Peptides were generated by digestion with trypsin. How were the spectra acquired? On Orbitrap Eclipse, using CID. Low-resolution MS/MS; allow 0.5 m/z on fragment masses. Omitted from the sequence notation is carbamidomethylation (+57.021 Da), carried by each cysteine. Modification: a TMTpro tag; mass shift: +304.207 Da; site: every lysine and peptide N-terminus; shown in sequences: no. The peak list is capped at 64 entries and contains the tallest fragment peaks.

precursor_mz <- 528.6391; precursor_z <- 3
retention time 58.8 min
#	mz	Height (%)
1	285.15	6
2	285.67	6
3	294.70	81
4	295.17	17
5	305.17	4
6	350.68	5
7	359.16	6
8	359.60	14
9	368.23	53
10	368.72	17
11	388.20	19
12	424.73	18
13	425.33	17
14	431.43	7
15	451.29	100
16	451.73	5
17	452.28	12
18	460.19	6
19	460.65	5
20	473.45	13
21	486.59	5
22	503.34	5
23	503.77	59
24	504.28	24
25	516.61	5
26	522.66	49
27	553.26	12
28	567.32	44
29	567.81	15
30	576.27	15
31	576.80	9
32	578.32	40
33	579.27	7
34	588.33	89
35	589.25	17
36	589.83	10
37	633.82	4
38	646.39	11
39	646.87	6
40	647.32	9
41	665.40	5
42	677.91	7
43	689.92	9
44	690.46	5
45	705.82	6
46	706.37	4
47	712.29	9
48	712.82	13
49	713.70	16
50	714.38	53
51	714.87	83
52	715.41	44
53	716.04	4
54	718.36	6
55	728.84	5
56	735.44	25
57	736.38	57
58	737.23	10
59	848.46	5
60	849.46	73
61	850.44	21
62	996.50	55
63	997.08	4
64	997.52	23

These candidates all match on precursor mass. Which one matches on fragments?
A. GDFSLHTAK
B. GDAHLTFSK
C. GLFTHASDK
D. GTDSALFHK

Which one? D, GTDSALFHK. The counts of b and y ions that match are 3 for A, 2 for B, 3 for C and 15 for D.

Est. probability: 0.99
Ions assigned: 294.70 y2²⁺; 424.73 y4²⁺; 451.29 y1; 460.19 y5²⁺; 503.77 y6²⁺; 522.66 parent-H2O³⁺; 567.32 b8²⁺; 578.32 b3; 579.27 b3 iso1; 588.33 y2; 589.25 y2 iso1; 665.40 b4; 735.44 y3; 736.38 b5; 737.23 b5 iso1; 848.46 y4; 849.46 b6; 850.44 b6 iso1; 996.50 b7